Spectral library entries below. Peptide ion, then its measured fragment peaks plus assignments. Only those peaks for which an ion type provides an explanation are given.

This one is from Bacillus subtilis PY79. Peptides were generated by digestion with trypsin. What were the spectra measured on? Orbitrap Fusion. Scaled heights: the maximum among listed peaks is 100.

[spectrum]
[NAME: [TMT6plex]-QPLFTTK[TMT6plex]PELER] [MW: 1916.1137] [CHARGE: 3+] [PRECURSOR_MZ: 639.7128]
120.081 = 7 [immonium F], 175.119 = 20 [y1], 230.171 = 57 [whole tag], 330.235 = 23 [a1], 358.230 = 41 [b1], 417.247 = 8 [y3], 568.367 = 8 [b3], 643.343 = 16 [y5], 715.439 = 6 [b4], 917.565 = 8 [PLFTTK[TMT6plex] internal],
1000.602 = 7 [y6], 1101.647 = 7 [y7], 1202.697 = 10 [y8], 1246.796 = 7 [a7], 1274.790 = 13 [b7], 1349.765 = 22 [y9], 1462.844 = 11 [y10], 1500.887 = 9 [b9], 1541.897 = 7 [y11-H2O], 1559.899 = 100 [y11],
1917.126 = 98 [p]
Confidence in the match: 0.99

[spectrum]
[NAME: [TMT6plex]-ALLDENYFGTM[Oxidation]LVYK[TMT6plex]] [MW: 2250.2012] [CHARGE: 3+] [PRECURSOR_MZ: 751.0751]
120.081 = 28 [immonium F], 136.076 = 42 [immonium Y], 230.171 = 28 [whole tag], 249.091 = 3 [TM[Oxidation] internal], 273.213 = 3 [a1], 288.102 = 3 [GTM[Oxidation]-H2O internal], 301.208 = 11 [b1], 306.113 = 4 [GTM[Oxidation] internal], 376.277 = 38 [y1], 414.293 = 18 [b2],
527.378 = 19 [b3], 539.341 = 87 [y2], 638.410 = 42 [y3], 642.405 = 49 [b4], 743.449 = 5 [a5], 771.448 = 40 [b5], 834.531 = 10 [y5-CH4SO], 857.495 = 12 [a6], 885.490 = 100 [b6], 992.599 = 11 [y7-CH4SO],
1020.558 = 17 [a7], 1031.535 = 5 [b7-NH3], 1048.552 = 51 [b7], 1139.667 = 6 [y8-CH4SO], 1167.628 = 4 [a8], 1195.619 = 9 [b8], 1252.644 = 5 [b9]
Confidence in the match: 0.99

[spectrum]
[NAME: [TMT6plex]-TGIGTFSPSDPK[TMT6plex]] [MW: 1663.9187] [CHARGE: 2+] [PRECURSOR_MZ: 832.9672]
230.171 = 34 [whole tag], 300.120 = 2 [PSD internal], 303.224 = 4 [a1], 331.219 = 6 [b1], 376.277 = 12 [y1], 388.240 = 12 [b2], 473.330 = 100 [y2], 501.325 = 10 [b3], 558.346 = 8 [b4], 631.399 = 12 [a5],
641.386 = 3 [b5-H2O], 659.394 = 12 [b5], 772.441 = 7 [y5], 778.468 = 8 [a6], 788.452 = 2 [b6-H2O], 806.463 = 9 [b6], 859.473 = 3 [y6], 865.499 = 4 [a7], 875.485 = 2 [b7-H2O], 893.495 = 11 [b7],
1174.594 = 3 [b10-H2O], 1192.606 = 22 [b10]
Confidence in the match: 0.99

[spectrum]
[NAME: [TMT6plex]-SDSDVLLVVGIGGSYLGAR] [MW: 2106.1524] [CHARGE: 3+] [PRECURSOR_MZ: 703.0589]
136.076 = 4 [immonium Y], 175.119 = 6 [y1], 230.170 = 3 [whole tag], 256.166 = 1 [VVG internal], 286.151 = 3 [y3-NH3], 303.178 = 2 [y3], 315.166 = 2 [IGGS internal], 399.236 = 2 [y4-NH3], 416.262 = 2 [y4], 432.229 = 3 [b2],
579.326 = 3 [y5], 634.289 = 39 [b4], 666.358 = 3 [y6], 705.365 = 3 [y7-H2O], 723.380 = 15 [y7], 733.358 = 73 [b5], 780.401 = 36 [y8], 818.447 = 6 [a6], 846.442 = 100 [b6], 893.486 = 11 [y9],
931.533 = 2 [a7], 950.507 = 40 [y10], 959.526 = 48 [b7], 1049.576 = 18 [y11], 1058.595 = 7 [b8], 1148.643 = 5 [y12]
Confidence in the match: 0.99